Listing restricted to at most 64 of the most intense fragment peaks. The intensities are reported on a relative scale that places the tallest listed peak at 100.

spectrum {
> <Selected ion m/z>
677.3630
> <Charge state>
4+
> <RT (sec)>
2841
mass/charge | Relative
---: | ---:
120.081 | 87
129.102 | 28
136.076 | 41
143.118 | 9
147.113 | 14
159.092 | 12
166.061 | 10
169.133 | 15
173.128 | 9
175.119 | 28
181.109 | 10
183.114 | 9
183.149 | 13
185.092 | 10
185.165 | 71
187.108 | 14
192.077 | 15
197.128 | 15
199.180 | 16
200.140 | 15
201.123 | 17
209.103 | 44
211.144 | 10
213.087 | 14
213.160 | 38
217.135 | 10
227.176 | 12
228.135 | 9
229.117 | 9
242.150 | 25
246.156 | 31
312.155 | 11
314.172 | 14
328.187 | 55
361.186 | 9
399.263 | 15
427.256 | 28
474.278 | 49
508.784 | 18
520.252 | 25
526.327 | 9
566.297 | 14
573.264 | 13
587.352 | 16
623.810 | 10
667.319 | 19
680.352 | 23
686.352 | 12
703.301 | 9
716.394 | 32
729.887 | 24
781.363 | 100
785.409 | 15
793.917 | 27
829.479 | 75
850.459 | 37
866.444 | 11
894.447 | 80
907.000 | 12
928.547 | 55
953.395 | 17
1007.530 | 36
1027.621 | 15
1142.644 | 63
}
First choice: AHPDVFNILLQVLDDGRLTDNKGR
ID confidence: 99%
Modified residues: none
Theoretical neutral mass: 2705.4249 Da
Precursor mass error: -0.7 ppm
Bonds covered: 14 of 23
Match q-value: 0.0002
Measured neutral mass: 2705.423 Da
Order taken from the database: A1-H2, P3-V5, G16-D20, N21-G23
What each peak is: imm(F) 120.081, y1 175.119, a2 181.109, int. PD-CO 185.092, int. VL-CO 185.165, int. IL-CO 199.180, int. NI-CO 200.140, int. LD-CO 201.123, b2 209.103, int. PD 213.087, int. VL 213.160, int. IL 227.176, int. NI 228.135, int. LD 229.117, int. LQ 242.150, int. PDV 312.155, int. VLD 328.187, int. VFN 361.186, y4 474.278, y9²⁺ 508.784, b5 520.252, y10²⁺ 566.297, int. PDVFN 573.264, y11²⁺ 623.810, b6 667.319, y12²⁺ 680.352, int. PDVFNI 686.352, y13²⁺ 729.887, b7 781.363, y14-NH3²⁺ 785.409, y14²⁺ 793.917, y15²⁺ 850.459, b8 894.447, y16²⁺ 907.000, b9 1007.530

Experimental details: The proteins underwent trypsin digestion. Setup: Q Exactive HF, HCD.